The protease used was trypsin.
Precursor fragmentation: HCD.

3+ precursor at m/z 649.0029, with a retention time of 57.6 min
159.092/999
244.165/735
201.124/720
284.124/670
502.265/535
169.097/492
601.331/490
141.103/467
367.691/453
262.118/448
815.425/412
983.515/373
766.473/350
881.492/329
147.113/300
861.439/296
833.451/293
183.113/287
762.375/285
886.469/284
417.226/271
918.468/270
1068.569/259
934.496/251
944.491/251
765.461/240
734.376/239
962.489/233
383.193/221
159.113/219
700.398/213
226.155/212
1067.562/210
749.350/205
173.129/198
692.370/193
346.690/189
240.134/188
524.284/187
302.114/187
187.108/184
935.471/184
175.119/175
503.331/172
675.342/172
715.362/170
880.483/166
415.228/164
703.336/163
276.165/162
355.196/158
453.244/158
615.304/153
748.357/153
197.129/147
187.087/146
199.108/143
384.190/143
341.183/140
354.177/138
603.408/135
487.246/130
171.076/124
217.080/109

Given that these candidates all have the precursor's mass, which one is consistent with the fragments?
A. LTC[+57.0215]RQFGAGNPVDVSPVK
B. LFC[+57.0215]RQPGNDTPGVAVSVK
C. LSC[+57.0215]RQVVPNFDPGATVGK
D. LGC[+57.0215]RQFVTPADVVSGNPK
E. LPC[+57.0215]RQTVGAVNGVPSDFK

LGC[+57.0215]RQFVTPADVVSGNPK (D). The matched b and y ions number 1 for A, 2 for B, 2 for C, 14 for D and 5 for E.

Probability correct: 99%
Matched peaks:
y2 244.165
internal PAD 284.124
y5 502.265
y6 601.331
y8 815.425
y10 983.515
y1 147.113
b7 861.439
a7 833.451
b6 762.375
y9 886.469
a8 934.496
a6 734.376
b8 962.489
internal PADV 383.193
y7 700.398
y2-18 226.155
y4 415.228
b5 615.304
y3-17 341.183
b4 487.246